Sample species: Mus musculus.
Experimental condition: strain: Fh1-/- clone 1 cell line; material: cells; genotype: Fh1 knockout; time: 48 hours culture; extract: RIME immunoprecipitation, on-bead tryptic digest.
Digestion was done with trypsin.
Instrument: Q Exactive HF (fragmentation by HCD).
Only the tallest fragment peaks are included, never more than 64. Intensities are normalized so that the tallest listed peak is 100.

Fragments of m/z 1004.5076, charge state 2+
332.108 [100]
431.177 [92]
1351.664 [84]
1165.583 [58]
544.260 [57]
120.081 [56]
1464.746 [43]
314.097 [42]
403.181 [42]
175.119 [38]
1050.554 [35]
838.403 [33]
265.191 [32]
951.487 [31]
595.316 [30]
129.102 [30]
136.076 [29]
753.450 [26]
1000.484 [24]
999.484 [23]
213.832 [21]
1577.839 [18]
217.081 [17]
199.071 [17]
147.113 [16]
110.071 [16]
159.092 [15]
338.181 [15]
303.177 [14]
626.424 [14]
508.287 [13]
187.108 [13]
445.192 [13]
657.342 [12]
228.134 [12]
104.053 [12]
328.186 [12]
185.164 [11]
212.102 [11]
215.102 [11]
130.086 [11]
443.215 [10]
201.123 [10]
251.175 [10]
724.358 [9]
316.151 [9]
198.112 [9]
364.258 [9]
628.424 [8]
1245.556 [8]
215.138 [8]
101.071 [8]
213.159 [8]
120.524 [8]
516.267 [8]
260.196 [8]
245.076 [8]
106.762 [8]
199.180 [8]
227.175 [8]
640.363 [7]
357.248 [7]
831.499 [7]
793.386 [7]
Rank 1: DTDVIIWDVINESGLYR - almost certain
PTMs: none | Chemical formula: C90H138N22O30 | Observed mass: 2007.001 Da | Stretches of unproven order: D1-T2, G14-L15
Assignments:
136.08,imm(Y)
159.09,imm(W)
175.12,y1
185.16,VI-CO internal
187.11,DV-CO internal
199.07,b2-H2O
199.18,II-CO internal
213.16,VI internal
215.10,DV internal
217.08,b2
227.18,II internal
228.13,IN internal
314.10,b3-H2O
316.15,TDV internal
328.19,DVI internal
332.11,b3
338.18,y2
403.18,a4
431.18,b4
508.29,y4
516.27,a5
544.26,b5
595.32,y5
657.34,b6
724.36,y6
838.40,y7
951.49,y8
1050.55,y9
1165.58,y10
1351.66,y11
1464.75,y12
1577.84,y13